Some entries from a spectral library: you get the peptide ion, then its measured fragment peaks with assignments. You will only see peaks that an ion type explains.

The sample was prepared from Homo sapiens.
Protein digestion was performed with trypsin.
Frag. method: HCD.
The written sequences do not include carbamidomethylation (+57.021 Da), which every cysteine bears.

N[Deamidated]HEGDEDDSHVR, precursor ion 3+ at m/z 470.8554
110.071 48 immonium H
112.087 16 immonium R-NH3
158.092 13 y1-NH3
175.119 100 y1
206.127 28 y3^2+
225.098 54 a2
235.083 16 b2-H2O
236.067 12 b2-NH3
249.643 35 y4^2+
253.093 17 b2
274.187 39 y2
307.157 22 y5^2+
382.138 10 b3
411.246 37 y3
420.190 13 y7-H2O^2+
439.162 9 b4
Confidence: 99%

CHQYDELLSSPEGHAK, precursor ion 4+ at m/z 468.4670
102.056 41 immonium E
110.072 20 immonium H
129.103 30 y1-H2O
130.087 13 y1-NH3
133.043 26 a1
136.076 47 immonium Y
147.077 17 SS-CO internal
147.113 20 y1
175.072 16 SS internal
201.124 24 y2-NH3
217.083 8 DE-CO internal
218.150 9 y2
245.077 12 DE internal
298.097 39 b2
319.667 100 y6^2+
352.628 14 b5^2+
354.179 17 y7-H2O^2+
363.183 31 y7^2+
412.233 21 y4
421.182 8 PEGH internal
426.156 26 b3
492.221 10 PEGHA internal
541.274 17 y5
589.217 11 b4
638.328 74 y6
704.245 23 b5
725.358 25 y7
812.392 32 y8
833.290 51 b6
946.375 17 b7
Confidence: 99%

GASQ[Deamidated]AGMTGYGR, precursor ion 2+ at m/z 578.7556
101.071 56 a2
104.053 6 immonium M
129.066 46 b2
136.075 33 immonium Y
175.118 24 y1
198.086 29 b3-H2O
216.097 32 b3
232.139 8 y2
327.128 11 b4-H2O
345.139 7 b4
398.169 7 b5-H2O
452.223 21 y4
553.275 45 y5
684.313 12 y6
741.333 100 y7
812.372 68 y8
941.418 9 y9
Confidence: 99%

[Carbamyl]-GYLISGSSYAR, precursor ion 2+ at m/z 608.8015
136.076 72 immonium Y
158.092 3 y1-NH3
173.128 2 IS-CO internal
175.119 15 y1
199.181 4 LI-CO internal
201.123 3 IS internal
227.175 2 LI internal
229.129 4 y2-NH3
236.103 8 a2
246.156 2 y2
251.102 2 SY internal
264.098 71 b2
349.187 9 a3
377.182 34 b3
392.193 3 y3-NH3
409.218 3 y3
478.239 2 y4-H2O
490.265 6 b4
496.253 4 y4
565.273 3 y5-H2O
583.282 5 y5
623.279 2 y6-NH3
640.305 27 y6
709.326 9 y7-H2O
710.312 3 y7-NH3
727.337 100 y7
822.413 7 y8-H2O
840.421 51 y8
953.505 9 y9
Confidence: 99%

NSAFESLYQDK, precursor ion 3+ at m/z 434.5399
102.056 29 immonium E
120.081 97 immonium F
129.103 22 y1-H2O
130.087 15 y1-NH3
136.076 83 immonium Y
147.113 25 y1
159.077 5 SA internal
173.129 24 SL-CO internal
174.087 8 a2
183.113 8 SL-H2O internal
191.118 12 AF-CO internal
201.124 16 SL internal
202.083 34 b2
219.113 8 AF internal
244.093 8 QD internal
245.124 5 a3
249.123 9 FE-CO internal
255.109 9 b3-H2O
262.140 42 y2
273.120 38 b3
277.119 12 FE internal
292.130 15 YQ internal
346.141 9 FES-H2O internal
364.152 10 FES internal
372.189 22 y3-H2O
373.172 31 y3-NH3
390.200 21 y3
407.154 11 YQD internal
420.187 10 b4
553.263 100 y4
666.348 15 y5
753.379 13 y6
Confidence: 99%

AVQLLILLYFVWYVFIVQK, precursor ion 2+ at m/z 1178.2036
129.103 15 y1-H2O
136.076 15 immonium Y
147.114 12 y1
171.114 24 b2
199.183 11 LL-CO internal
227.177 36 LL internal
228.136 23 VQ internal
242.152 17 QL internal
257.161 21 y2-H2O
258.146 30 y2-NH3
275.173 56 y2
286.156 15 VW internal
299.173 100 b3
340.261 16 LLI internal
374.242 97 y3
412.257 71 b4
487.324 92 y4
497.344 18 a5
525.340 84 b5
596.293 21 YFVW internal
634.395 36 y5
638.426 54 b6
751.511 33 b7
864.602 26 b8
Confidence: 99%